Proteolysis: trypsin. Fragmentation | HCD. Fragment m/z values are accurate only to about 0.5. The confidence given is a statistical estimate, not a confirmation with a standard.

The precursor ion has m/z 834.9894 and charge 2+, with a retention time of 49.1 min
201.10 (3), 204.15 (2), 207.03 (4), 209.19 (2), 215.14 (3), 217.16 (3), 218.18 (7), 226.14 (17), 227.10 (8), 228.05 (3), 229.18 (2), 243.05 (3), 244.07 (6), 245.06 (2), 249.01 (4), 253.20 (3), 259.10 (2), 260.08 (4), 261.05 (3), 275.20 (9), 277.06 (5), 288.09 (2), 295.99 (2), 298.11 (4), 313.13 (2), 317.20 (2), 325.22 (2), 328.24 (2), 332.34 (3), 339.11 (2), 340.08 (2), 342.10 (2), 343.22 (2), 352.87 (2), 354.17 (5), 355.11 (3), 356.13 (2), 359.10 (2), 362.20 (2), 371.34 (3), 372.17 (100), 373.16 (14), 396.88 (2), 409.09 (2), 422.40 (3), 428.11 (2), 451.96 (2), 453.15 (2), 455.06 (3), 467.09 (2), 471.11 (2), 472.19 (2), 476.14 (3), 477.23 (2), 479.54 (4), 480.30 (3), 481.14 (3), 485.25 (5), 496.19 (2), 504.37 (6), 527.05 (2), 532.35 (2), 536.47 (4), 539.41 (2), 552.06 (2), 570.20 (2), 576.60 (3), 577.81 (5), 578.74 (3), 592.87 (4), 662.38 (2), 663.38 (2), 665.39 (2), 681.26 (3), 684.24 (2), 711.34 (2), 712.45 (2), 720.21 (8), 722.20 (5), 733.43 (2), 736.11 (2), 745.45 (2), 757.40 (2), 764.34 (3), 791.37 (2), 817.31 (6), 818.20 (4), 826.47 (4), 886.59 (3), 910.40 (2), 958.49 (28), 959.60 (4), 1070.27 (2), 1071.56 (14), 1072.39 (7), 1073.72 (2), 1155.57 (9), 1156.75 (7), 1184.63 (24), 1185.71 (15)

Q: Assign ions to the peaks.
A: 372.17 (y4), 958.49 (b8), 1184.63 (b10), 1185.71 (b10 13C), 1071.56 (b9), 373.16 (y4 13C), 275.20 (y3), 218.18 (y2), 1072.39 (b9 13C), 504.37 (b4), 485.25 (y5), 277.06 (b2), 354.17 (y4-H2O), 959.60 (b8 13C), 201.10 (y2-NH3), 712.45 (b6-H2O), 259.10 (b2-H2O)

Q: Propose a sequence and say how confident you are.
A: YLARPEIDILIPGAK
Estimated confidence: 0.99

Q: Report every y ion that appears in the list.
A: y2, y3, y4 and y5.